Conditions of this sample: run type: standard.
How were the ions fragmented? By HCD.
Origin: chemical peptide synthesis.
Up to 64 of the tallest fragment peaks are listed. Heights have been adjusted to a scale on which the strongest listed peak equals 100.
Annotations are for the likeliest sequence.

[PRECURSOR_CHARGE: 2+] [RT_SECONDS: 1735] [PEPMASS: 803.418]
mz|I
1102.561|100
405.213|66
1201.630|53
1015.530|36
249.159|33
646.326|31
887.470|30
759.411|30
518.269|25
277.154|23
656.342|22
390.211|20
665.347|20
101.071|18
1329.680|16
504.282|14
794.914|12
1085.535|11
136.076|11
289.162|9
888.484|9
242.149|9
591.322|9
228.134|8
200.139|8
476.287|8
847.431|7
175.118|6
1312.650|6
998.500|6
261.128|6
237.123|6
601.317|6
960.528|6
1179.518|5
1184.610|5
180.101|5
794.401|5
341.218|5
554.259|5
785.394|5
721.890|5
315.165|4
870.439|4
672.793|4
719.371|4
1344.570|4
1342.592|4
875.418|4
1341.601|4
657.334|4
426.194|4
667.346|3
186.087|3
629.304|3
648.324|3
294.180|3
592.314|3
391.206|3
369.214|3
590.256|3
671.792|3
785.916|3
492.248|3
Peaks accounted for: 175.118 = y1+ +R | 289.162 = y2+ +N | 390.211 = y3+ +T | 518.269 = y4+ +Q | 646.326 = y5+ +Q | 759.411 = y6+ +L | 887.470 = y7+ +Q | 1015.530 = y8+ +Q | 1102.561 = y9+ +S | 1201.630 = y10+ +V | 601.317 = y10++ | 1329.680 = y11+ +Q | 665.347 = y11++ | 721.890 = y12++ +L | 277.154 = b2+ +YL | 405.213 = b3+ +Q | 504.282 = b4+ +V | 719.371 = b6+ +SQ | 847.431 = b7+ +Q | 629.304 = y5-NH3+ | 870.439 = y7-NH3+ | 998.500 = y8-NH3+ | 1085.535 = y9-NH3+ | 1184.610 = y10-NH3+ | 592.314 = y10-H2O++ | 1312.650 = y11-NH3+ | 656.342 = y11-H2O++ | 249.159 = a2+ | 476.287 = a4+ | 794.914 = p-NH3++ | 200.139 = int(QV-CO) | 228.134 = int(QV) | 242.149 = int(LQ) | 315.165 = int(QVS) | 341.218 = int(LQV) | 101.071 = imm Q | 136.076 = imm Y
Putative IDs:
1. YLQVSQQLQQTNR (firm, 99%)
Modifications: none; Chemical formula: C68H112N22O23; Matched intensity: 85%; Backbone bonds with an ion: 12 of 12; Precursor neutral mass: 1604.821 Da